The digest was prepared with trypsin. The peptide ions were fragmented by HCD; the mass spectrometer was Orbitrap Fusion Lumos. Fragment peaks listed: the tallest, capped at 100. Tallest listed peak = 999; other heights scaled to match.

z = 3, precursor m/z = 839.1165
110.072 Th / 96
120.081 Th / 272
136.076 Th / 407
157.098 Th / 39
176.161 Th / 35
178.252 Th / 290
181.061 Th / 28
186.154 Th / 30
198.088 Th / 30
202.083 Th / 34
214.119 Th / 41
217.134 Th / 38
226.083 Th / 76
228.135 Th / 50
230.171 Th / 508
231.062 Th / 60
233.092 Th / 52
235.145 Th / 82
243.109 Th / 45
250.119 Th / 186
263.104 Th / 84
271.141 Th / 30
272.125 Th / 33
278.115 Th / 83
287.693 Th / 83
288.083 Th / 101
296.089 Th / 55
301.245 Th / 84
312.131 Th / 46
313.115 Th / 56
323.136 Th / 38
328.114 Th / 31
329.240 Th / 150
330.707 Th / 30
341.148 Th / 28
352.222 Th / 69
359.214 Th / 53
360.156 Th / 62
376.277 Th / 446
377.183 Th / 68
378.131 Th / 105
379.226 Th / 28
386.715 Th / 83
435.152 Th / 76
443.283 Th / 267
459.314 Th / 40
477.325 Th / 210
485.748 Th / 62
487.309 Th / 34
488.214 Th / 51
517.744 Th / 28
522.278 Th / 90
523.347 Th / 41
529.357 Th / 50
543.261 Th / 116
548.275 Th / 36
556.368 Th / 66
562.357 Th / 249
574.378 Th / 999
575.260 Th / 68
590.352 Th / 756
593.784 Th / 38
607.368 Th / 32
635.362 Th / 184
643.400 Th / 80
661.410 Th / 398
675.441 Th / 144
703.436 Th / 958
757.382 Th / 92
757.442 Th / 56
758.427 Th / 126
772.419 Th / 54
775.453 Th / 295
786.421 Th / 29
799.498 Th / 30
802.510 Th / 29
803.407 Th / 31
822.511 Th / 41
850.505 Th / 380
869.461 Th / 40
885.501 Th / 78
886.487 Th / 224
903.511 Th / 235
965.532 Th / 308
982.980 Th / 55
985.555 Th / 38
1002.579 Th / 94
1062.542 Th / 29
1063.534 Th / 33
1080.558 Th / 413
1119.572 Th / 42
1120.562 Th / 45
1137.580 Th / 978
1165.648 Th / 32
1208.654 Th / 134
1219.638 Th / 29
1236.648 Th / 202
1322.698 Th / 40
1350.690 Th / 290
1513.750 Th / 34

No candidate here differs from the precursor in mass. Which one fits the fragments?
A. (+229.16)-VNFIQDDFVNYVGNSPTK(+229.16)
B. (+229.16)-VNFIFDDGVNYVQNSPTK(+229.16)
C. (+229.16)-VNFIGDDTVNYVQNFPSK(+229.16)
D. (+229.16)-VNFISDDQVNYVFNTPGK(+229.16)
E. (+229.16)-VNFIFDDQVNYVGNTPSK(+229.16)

B.

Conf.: very strong
Interpreted peaks:
574.378  y3+
1137.580  b8+
703.436  b4+
590.352  b3+
230.171  whole tag
376.277  y1+
1080.558  b7+
136.076  immonium Y
661.410  y4+
850.505  b5+
965.532  b6+
775.453  y5+
1350.690  b10+
120.081  immonium F
443.283  b2+
562.357  a3+
903.511  y6+
886.487  y6-NH3+
477.325  y2+
1236.648  b9+
250.119  int NY-CO
329.240  b1+
675.441  a4+
1208.654  a9+
758.427  y5-NH3+
378.131  int FDD
288.083  int DDG
1002.579  y7+
263.104  int FD
301.245  a1+
278.115  int NY
287.693  y3++
643.400  y4-H2O+
885.501  y6-H2O+
435.152  int FDDG
377.183  int VNY
556.368  y3-H2O+
231.062  int DD
757.442  y5-H2O+
228.135  int VQ
1120.562  b8-NH3+
243.109  int QN
1119.572  b8-H2O+
822.511  a5+
214.119  int VN
459.314  y2-H2O+
1322.698  a10+
157.098  int GV
985.555  y7-NH3+
202.083  int NS
1513.750  b11+
1063.534  b7-NH3+
272.125  int DGV
1165.648  y8+
271.141  int GVN
1062.542  b7-H2O+
379.226  y5-H2O++